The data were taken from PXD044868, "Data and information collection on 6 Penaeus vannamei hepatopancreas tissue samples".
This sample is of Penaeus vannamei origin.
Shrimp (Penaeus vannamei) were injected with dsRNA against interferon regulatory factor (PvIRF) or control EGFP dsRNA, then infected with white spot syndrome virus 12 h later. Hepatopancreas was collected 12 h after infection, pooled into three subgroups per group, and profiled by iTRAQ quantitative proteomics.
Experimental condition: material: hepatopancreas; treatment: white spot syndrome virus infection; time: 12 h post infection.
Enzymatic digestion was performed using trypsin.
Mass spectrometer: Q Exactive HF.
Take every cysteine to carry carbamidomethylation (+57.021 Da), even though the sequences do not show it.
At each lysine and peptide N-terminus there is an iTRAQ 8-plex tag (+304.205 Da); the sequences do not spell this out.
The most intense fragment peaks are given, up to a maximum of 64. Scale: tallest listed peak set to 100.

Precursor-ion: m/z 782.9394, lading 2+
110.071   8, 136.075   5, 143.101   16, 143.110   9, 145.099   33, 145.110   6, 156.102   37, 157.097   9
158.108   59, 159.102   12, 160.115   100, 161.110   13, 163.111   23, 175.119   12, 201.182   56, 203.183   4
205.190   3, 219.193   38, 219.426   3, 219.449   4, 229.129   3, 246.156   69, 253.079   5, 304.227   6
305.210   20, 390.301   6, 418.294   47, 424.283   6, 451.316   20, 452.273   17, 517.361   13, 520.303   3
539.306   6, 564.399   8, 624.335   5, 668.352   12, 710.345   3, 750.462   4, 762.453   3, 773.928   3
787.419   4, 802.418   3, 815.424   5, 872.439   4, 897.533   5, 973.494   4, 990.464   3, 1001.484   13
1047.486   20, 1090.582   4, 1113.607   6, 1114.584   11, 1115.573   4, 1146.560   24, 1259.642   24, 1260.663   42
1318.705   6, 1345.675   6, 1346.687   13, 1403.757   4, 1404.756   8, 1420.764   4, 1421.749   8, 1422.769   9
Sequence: FSEFGEIK
P(correct): 90%
Mods: only the fixed ones
Elemental formula: C59[13C]14H113N15[15N]2O20
Monoisotopic mass: 1563.8758 Da
Precursor mass error: -7.4 ppm
Explained intensity: 15%
Bonds covered: 7 of 7
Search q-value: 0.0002
Taxon: Penaeus vannamei
Neutral mass: 1563.864 Da
Stretches of unproven order: none
Peak annotations:
110.071   8 ?, 136.075   5 ?, 143.101   16 ?, 143.110   9 ?, 145.099   33 ?, 145.110   6 ?, 156.102   37 ?, 157.097   9 ?
158.108   59 ?, 159.102   12 ?, 160.115   100 ?, 161.110   13 ?, 163.111   23 ?, 175.119   12 ?, 201.182   56 ?, 203.183   4 ?
205.190   3 ?, 219.193   38 ?, 219.426   3 ?, 219.449   4 ?, 229.129   3 ?, 246.156   69 ?, 253.079   5 ?, 304.227   6 ?
305.210   20 tag ion, 390.301   6 ?, 418.294   47 ?, 424.283   6 a1, 451.316   20 y1, 452.273   17 b1, 517.361   13 ?, 520.303   3 ?
539.306   6 b2, 564.399   8 y2, 624.335   5 ?, 668.352   12 b3, 710.345   3 ?, 750.462   4 y4, 762.453   3 ?, 773.928   3 precursor-H2O++
787.419   4 ?, 802.418   3 ?, 815.424   5 b4, 872.439   4 b5, 897.533   5 y5, 973.494   4 a6, 990.464   3 ?, 1001.484   13 b6
1047.486   20 ?, 1090.582   4 ?, 1113.607   6 y7, 1114.584   11 b7, 1115.573   4 ?, 1146.560   24 ?, 1259.642   24 ?, 1260.663   42 ?
1318.705   6 ?, 1345.675   6 ?, 1346.687   13 ?, 1403.757   4 ?, 1404.756   8 ?, 1420.764   4 ?, 1421.749   8 ?, 1422.769   9 ?